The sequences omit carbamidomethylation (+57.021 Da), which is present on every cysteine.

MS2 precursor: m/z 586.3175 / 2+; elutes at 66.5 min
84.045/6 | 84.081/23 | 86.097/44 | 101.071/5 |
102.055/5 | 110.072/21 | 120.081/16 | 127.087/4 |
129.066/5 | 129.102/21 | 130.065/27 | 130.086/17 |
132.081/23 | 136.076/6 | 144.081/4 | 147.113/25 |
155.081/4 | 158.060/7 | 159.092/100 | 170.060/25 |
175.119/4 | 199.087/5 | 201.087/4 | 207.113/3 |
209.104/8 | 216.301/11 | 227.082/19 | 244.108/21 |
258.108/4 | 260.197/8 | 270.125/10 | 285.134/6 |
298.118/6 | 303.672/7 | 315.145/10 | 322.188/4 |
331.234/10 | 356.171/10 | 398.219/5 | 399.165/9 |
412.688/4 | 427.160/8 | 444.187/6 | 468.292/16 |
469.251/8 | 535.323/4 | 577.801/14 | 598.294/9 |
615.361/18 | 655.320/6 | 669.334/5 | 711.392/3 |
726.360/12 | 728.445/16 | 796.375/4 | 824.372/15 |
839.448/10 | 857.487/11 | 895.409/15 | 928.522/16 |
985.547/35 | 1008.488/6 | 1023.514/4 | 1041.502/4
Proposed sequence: WGAEIFHALK (very strong, 99%)
Modifications: none
Molecular formula: C57H82N14O13
Precursor error: +1.6 ppm
Backbone bonds with an ion: 9 of 9
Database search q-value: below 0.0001
Species: Streptococcus mutans
Order not shown by the fragments: none
Interpreted peaks: 84.045 imm. E-H2O | 84.081 imm. K-NH3 | 86.097 imm. L/I | 101.071 int. GA-CO | 102.055 imm. E | 110.072 imm. H | 120.081 imm. F | 129.066 int. GA | 129.102 y1-H2O+ | 130.086 y1-NH3+ | 147.113 y1+ | 159.092 imm. W | 201.087 int. AE | 209.104 int. HA | 244.108 b2+ | 258.108 int. GAE | 260.197 y2+ | 285.134 int. FH | 315.145 b3+ | 322.188 int. HAL | 331.234 y3+ | 356.171 int. FHA | 398.219 int. IFH | 444.187 b4+ | 468.292 y4+ | 469.251 int. IFHA | 577.801 prec-NH3++ | 615.361 y5+ | 728.445 y6+ | 857.487 y7+ | 928.522 y8+ | 985.547 y9+

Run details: The analysed material came from Streptococcus mutans serotype C. Recorded for this sample: material: cytoplasmic membrane; medium: Terleckyj defined medium; genotype: wild type. Digestion enzyme: trypsin. The spectra were recorded on Q Exactive HF.